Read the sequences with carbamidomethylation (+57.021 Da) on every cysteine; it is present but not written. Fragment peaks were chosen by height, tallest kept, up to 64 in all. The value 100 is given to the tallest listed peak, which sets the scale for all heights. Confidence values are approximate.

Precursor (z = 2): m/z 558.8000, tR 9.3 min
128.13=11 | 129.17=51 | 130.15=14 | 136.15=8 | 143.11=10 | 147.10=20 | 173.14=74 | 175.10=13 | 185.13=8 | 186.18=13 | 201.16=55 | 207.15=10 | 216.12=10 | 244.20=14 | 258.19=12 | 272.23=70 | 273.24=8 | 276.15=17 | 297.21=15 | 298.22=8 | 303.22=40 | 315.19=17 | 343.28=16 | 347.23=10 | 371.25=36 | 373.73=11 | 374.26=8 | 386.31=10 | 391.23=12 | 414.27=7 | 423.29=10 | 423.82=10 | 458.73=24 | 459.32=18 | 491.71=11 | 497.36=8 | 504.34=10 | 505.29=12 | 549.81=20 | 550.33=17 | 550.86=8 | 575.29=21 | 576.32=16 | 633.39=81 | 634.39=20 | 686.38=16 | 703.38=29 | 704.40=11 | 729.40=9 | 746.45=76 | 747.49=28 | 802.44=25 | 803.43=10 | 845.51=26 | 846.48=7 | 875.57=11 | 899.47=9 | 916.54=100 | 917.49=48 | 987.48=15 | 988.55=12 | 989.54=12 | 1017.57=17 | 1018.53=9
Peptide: VTNVQALDEK
Estimated probability: 0.99
Error: +2.9 ppm
Share of listed intensity explained: 47%
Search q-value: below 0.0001
Protein: ABC-1 domain protein (Nmar_1709, A9A2S8)
Protein positions: 237-246
Organism: Nitrosopumilus maritimus
Precursor neutral mass: 1115.585 Da
Residues whose order the peaks leave open: none
Peak identities: y1-H2O (129.17), y1 (147.10), a2 (173.14), b2 (201.16), y2-H2O (258.19), y2 (276.15), b3-H2O (297.21), b3 (315.19), y3-NH3 (374.26), a4 (386.31), y3 (391.23), b4 (414.27), y8^2 (458.73), y4 (504.34), parent-H2O^2 (549.81), y5 (575.29), y6-NH3 (686.38), y6 (703.38), y6 isotope (704.40), y7 (802.44), y7 isotope (803.43), y8-NH3 (899.47), y8 (916.54), y8 isotope (917.49), y9 (1017.57), y9 isotope (1018.53)

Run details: This one is from Nitrosopumilus maritimus SCM1. Mid-exponential cells; proteins extracted by modified bead-beating method, trypsin digested; LC-MS/MS on Dionex nanoLC coupled to Thermo Orbitrap Fusion. Sample details: strain: SCM1; material: whole cells; medium: trace metal clean medium with 1 mM ammonia. The protease here was trypsin. The mass spectrometer used for acquisition was Orbitrap Fusion. Fragment tolerance: 0.5 m/z.